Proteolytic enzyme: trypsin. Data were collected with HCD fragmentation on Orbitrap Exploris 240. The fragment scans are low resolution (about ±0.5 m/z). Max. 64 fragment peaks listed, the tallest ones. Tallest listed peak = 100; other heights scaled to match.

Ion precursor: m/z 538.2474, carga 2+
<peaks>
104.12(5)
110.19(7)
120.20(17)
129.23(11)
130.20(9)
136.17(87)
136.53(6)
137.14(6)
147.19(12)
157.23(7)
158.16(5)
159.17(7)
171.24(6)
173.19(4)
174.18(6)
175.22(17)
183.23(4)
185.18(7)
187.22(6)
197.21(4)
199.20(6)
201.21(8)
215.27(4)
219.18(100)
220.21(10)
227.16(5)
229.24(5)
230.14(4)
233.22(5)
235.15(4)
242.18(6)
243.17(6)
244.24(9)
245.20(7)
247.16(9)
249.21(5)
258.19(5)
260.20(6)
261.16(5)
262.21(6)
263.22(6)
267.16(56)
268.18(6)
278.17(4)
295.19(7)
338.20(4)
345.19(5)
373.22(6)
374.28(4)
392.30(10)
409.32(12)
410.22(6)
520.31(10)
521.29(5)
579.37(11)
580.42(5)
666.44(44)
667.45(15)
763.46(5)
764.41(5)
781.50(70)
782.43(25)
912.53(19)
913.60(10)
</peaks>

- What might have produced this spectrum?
  YMDSGIFSR
Chance of being right: 0.99

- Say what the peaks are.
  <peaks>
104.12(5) immonium M
110.19(7) ?
120.20(17) immonium F
129.23(11) ?
130.20(9) ?
136.17(87) ?
136.53(6) ?
137.14(6) ?
147.19(12) ?
157.23(7) y1-H2O
158.16(5) ?
159.17(7) ?
171.24(6) ?
173.19(4) ?
174.18(6) ?
175.22(17) y1
183.23(4) ?
185.18(7) ?
187.22(6) ?
197.21(4) ?
199.20(6) ?
201.21(8) ?
215.27(4) ?
219.18(100) ?
220.21(10) ?
227.16(5) ?
229.24(5) ?
230.14(4) ?
233.22(5) ?
235.15(4) ?
242.18(6) ?
243.17(6) ?
244.24(9) y2-H2O
245.20(7) ?
247.16(9) ?
249.21(5) ?
258.19(5) ?
260.20(6) ?
261.16(5) ?
262.21(6) y2
263.22(6) ?
267.16(56) a2
268.18(6) ?
278.17(4) ?
295.19(7) b2
338.20(4) ?
345.19(5) ?
373.22(6) ?
374.28(4) ?
392.30(10) y3-NH3 or b3-H2O
409.32(12) y3
410.22(6) b3
520.31(10) ?
521.29(5) ?
579.37(11) y5
580.42(5) y5 M+1
666.44(44) y6
667.45(15) ?
763.46(5) y7-H2O
764.41(5) y7-NH3
781.50(70) y7
782.43(25) y7 M+1
912.53(19) y8
913.60(10) y8 M+1
</peaks>